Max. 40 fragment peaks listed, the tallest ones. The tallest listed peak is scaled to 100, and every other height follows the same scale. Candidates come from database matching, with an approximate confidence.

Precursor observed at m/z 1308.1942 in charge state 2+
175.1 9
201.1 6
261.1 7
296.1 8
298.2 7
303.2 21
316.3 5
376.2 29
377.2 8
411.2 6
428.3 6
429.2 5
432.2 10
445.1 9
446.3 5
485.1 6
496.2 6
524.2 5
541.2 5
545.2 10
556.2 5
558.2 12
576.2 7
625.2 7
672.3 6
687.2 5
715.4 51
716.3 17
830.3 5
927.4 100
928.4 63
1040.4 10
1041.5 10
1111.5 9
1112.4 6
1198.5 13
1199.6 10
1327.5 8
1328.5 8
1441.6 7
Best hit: LFDLSLGGMGALLESAIPDGLIEGAR, very strong
Modifications: none
Precursor mass error: +2.4 ppm
Residues the ladder does not order: L1-F2, L4-S5, L6-E14, G20-L21, G24-A25
Matched peaks:
y1: 175.1
y3: 303.2
y4: 432.2
y5: 545.2
y7: 715.4
y8: 830.3
y9: 927.4
y10: 1040.4
y11: 1111.5
y12: 1198.5
b2: 261.1
b3: 376.2
b5: 576.2
b5-H2O: 558.2
b6-NH3: 672.3
b3 13C: 377.2
y7 13C: 716.3
y9 13C: 928.4
y11 13C: 1112.4
y12 13C: 1199.6

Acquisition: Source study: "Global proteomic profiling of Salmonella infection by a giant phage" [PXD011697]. The sample comes from Salmonella phage SPN3US. Conditions of this sample: material: cells; medium: M9CA medium with glucose. Digestion of the proteins employed trypsin. The instrument was Orbitrap Fusion Lumos. The fragment scans are low resolution (about ±0.5 m/z).